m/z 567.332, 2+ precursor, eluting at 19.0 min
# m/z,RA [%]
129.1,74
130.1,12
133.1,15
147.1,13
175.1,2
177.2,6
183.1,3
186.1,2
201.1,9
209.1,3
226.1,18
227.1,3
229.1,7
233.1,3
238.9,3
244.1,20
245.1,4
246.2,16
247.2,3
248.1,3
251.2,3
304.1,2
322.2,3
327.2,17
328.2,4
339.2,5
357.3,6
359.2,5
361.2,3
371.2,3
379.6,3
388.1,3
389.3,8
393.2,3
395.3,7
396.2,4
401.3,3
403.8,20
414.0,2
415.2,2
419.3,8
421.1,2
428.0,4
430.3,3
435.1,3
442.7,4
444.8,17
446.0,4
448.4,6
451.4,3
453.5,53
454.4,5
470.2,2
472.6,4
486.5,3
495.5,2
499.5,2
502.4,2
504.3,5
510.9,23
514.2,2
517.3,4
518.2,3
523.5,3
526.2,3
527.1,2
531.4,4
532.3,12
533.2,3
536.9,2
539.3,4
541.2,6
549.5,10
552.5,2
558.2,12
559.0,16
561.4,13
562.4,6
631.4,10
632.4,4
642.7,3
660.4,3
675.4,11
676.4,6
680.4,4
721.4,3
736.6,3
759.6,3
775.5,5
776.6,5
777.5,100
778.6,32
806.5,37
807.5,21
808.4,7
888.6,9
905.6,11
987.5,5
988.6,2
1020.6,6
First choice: IDKPYSAIVK
Match probability: 0.99
Could also be: none found
Neutral mass: 1132.649 Da | Residues whose order the peaks leave open: none
Identified fragments:
  147.1 y1
  246.2 y2
  359.2 y3
  430.3 y4
  517.3 y5
  680.4 y6
  777.5 y7
  905.6 y8
  453.5 y8++
  1020.6 y9
  510.9 y9++
  229.1 b2
  357.3 b3
  775.5 b7
  987.5 b9
  129.1 y1-H2O
  339.2 b3-H2O
  201.1 a2
  888.6 b8 or y8-NH3
  558.2 parent-H2O++
  778.6 y7 M+1
  988.6 b9 M+1

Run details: Recorded for this sample: organism: Ruminiclostridium cellulolyticum + Desulfovibrio vulgaris + Methanospirillum hungatei + Methanosaeta concilii; strain: H10 + Hildenborough + JF-1 + GP6; material: cells (quad-culture cell pellet); medium: modified VM medium with 10 g/L cellulose. Proteins were subjected to digestion with trypsin. Fragmentation by HCD; spectra measured on LTQ Orbitrap Elite. Expect fragment mass errors of up to 0.5 m/z.